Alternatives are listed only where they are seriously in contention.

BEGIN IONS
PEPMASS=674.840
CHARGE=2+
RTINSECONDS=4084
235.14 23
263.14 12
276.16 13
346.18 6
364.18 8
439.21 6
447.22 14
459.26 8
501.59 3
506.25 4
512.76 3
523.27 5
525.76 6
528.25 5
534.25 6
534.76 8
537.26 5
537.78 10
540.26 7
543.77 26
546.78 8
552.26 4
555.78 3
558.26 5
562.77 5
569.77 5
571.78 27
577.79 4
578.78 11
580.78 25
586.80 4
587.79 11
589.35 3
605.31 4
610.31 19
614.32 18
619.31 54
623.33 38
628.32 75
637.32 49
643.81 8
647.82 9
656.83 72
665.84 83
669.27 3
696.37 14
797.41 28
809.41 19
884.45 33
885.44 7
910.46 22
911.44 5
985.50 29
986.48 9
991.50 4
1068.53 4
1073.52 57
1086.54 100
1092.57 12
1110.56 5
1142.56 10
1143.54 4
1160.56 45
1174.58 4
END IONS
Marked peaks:
| m/z | ion |
|---|---|
| 276.16 | y3 |
| 439.21 | y4 |
| 540.26 | y5 |
| 696.37 | y6 |
| 797.41 | y7 |
| 884.45 | y8 |
| 985.50 | y9 |
| 1086.54 | y10 |
| 543.77 | y10(2+) |
| 263.14 | b2 |
| 364.18 | b3 |
| 552.26 | b5 |
| 809.41 | b7 |
| 910.46 | b8 |
| 1073.52 | b9 |
| 537.26 | b9(2+) |
| 1160.56 | b10 |
| 580.78 | b10(2+) |
| 637.32 | b11(2+) |
| 1068.53 | y10-H2O |
| 346.18 | b3-H2O |
| 447.22 | b4-H2O |
| 534.25 | b5-H2O |
| 1142.56 | b10-H2O |
| 1143.54 | b10-NH3 |
| 571.78 | b10-H2O(2+) |
| 628.32 | b11-H2O(2+) |
| 235.14 | a2 |
| 665.84 | prec-H2O(2+) |
Candidate sequences:
#1 YVTTSTRTYSLG | 99%
Elemental formula: C59H93N15O21
Theoretical neutral mass: 1347.6670 Da
Bond coverage: 10 of 11
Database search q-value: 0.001
Source protein: Vimentin (VIM, P08670)
Measured neutral mass: 1347.665 Da

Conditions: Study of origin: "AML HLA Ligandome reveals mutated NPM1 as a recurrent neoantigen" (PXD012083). The biological source of the sample is Homo sapiens. Sample details: material: peripheral blood mononuclear cells; clinical group: acute myeloid leukemia; extract: HLA-bound peptides (immunoprecipitation). Digestion enzyme: none used. The technique used to fragment the peptides was CID.